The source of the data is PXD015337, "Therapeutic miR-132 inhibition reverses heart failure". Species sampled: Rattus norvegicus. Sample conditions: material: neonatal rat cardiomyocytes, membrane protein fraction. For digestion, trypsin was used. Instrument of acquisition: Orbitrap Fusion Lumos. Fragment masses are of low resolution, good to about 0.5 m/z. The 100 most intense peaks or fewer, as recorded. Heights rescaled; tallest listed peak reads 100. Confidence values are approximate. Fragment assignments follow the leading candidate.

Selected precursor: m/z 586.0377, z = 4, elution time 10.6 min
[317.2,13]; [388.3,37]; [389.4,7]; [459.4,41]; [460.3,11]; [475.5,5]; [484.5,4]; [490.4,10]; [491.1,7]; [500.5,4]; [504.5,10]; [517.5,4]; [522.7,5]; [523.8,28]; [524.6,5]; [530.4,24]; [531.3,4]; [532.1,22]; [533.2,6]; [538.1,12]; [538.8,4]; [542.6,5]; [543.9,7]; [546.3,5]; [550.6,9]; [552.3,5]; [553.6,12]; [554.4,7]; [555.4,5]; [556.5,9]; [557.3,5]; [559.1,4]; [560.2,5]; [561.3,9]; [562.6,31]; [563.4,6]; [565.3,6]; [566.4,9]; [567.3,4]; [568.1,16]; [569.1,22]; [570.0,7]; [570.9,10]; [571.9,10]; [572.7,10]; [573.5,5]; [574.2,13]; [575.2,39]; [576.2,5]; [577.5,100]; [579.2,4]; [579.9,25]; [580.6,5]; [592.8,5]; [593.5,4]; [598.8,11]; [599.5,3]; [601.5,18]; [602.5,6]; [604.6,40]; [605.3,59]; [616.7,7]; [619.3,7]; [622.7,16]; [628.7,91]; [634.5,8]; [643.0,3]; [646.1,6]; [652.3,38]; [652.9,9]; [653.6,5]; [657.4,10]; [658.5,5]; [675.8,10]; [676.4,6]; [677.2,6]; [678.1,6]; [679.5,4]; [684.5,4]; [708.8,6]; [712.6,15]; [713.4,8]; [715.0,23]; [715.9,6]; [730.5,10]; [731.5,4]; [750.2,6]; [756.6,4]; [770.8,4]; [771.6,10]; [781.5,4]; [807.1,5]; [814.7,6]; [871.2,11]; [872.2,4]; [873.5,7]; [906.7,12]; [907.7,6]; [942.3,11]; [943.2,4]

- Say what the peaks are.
  317.2 [y3], 388.3 [y4], 459.4 [y5], 530.4 [y6], 601.5 [y7], 730.5 [y8], 562.6 [y16^3], 657.4 [b6], 873.5 [b8], 712.6 [b12^2], 871.2 [b15^2], 906.7 [b16^2], 628.7 [b17^3], 652.3 [b18^3], 389.4 [y4 M+1], 460.3 [y5 M+1], 531.3 [y6 M+1], 602.5 [y7 M+1], 658.5 [b6 M+1], 731.5 [y8 M+1]

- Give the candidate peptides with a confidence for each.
  AQLKTDSEC[+57.0215]RPHSTEAAAAAAR (confidence 0.99)

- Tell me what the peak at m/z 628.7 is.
  Ion b17^3 is the peak at m/z 628.7: the first 17 residues (AQLKTDSECRPHSTEAA), charge 3+.

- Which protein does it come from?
  Chloride channel CLIC-like protein 1 (Clcc1, Q9WU61), residues 510 to 531.